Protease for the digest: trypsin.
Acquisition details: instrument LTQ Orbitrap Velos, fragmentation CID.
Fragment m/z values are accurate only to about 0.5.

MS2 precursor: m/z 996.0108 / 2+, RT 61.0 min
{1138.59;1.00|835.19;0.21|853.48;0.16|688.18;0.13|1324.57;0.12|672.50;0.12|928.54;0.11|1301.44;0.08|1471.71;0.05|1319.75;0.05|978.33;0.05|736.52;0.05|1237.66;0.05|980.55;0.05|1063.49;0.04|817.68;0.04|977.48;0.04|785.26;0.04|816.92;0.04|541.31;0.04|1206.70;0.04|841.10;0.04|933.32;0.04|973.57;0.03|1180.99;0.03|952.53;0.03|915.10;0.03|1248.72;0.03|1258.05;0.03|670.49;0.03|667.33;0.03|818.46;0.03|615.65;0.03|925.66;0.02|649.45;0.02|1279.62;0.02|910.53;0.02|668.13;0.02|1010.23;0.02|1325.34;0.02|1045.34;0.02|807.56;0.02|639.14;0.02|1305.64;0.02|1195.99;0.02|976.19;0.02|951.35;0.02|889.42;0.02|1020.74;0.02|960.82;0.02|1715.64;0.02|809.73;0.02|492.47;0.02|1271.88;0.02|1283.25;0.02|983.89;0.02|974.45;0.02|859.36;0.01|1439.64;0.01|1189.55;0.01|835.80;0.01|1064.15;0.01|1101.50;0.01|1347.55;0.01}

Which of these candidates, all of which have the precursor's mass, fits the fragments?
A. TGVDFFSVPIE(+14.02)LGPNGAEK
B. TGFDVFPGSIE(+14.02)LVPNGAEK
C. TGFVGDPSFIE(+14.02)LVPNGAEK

A, which is TGVDFFSVPIE(+14.02)LGPNGAEK. Compare the matched b and y ions: 16 for A, 6 for B and 2 for C.

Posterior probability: 0.90
Assignments:
* 649.45 = b6-18
* 667.33 = b6
* 672.50 = y7
* 785.26 = y8
* 835.19 = b8-18
* 853.48 = b8
* 910.53 = y9-18
* 928.54 = y9
* 1063.49 = b10
* 1138.59 = y11
* 1206.70 = b11
* 1237.66 = y12
* 1319.75 = b12
* 1324.57 = y13
* 1471.71 = y14